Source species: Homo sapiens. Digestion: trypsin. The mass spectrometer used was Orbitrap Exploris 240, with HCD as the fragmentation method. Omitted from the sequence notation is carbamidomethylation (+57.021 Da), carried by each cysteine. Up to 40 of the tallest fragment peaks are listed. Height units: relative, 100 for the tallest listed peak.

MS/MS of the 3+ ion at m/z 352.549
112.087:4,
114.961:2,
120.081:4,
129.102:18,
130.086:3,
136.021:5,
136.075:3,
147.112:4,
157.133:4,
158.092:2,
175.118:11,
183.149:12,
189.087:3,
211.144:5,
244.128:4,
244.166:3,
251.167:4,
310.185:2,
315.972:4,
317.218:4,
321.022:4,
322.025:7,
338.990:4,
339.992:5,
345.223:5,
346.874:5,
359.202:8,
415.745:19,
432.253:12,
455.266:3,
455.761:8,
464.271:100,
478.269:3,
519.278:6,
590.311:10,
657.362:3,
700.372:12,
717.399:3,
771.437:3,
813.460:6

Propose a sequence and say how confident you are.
{"KPLSERLGR": 0.99}

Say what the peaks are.
112.09: imm R-NH3
158.09: y1-NH3
175.12: y1
183.15: int(PL-CO)
211.14: int(PL)
251.17: y4^2+
345.22: y3
346.87: precursor-NH3^3+
359.20: y6^2+
415.75: y7^2+
432.25: b8-H2O^2+
455.27: y8-H2O^2+
455.76: y8-NH3^2+
464.27: y8^2+
700.37: y6-NH3
717.40: y6
813.46: y7-NH3

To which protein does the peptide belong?
Exosome complex component RRP4 (EXOSC2, Q13868), residues 12 to 20.

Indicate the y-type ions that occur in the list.
y1, y3, y4, y6, y7 and y8.

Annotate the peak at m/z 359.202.
The peak at m/z 359.202 comes from y6^2+, that is, the last 6 residues (SERLGR), charge 2+.

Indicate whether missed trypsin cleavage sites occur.
Yes, 1; the enzyme did not cut after R6.